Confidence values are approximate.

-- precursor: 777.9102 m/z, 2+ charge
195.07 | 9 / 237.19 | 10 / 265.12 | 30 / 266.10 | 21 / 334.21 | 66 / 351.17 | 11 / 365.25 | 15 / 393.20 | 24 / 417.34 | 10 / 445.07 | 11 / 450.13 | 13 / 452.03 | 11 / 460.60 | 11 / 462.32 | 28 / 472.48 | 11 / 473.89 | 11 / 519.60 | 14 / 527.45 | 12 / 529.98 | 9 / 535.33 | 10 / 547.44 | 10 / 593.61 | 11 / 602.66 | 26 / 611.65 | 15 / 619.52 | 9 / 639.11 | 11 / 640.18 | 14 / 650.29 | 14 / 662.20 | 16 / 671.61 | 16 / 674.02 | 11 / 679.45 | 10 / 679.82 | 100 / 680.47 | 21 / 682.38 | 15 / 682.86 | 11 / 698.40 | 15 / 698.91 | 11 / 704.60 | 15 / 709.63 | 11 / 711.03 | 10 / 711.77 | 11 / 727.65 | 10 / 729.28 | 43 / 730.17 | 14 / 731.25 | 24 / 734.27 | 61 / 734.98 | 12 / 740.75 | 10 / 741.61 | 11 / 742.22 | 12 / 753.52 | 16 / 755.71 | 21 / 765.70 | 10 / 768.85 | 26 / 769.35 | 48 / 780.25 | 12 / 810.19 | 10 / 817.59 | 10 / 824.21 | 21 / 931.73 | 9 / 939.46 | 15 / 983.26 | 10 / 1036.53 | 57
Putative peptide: PVHQGPDAAVTGHIR [99%]
Modifications: none | Monoisotopic mass: 1553.8063 Da | Share of listed intensity explained: 37% | Taxon: Mus musculus | Precursor neutral mass: 1553.806 Da | Residues whose order the peaks leave open: V10-R15
Peak assignments: y6 at 682.38; y7 at 753.52; y9 at 939.46; y10 at 1036.53; y11++ at 547.44; y13++ at 679.82; y14++ at 729.28; b3 at 334.21; b4 at 462.32; b7 at 731.25; b4-NH3 at 445.07; parent-H2O++ at 769.35

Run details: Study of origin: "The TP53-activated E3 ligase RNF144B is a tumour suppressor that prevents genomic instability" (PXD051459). The analysed material came from Mus musculus. Sample details: material: oncogene-expressing (E1A, HRas G12V) mouse embryonic fibroblasts; genotype: Rnf144b knockdown (shRNA); medium: DMEM with 10% FBS. The protein sample was treated with trypsin for digestion. Tandem mass spectra were obtained on Orbitrap Eclipse by means of HCD fragmentation. Expect fragment mass errors of up to 0.5 m/z.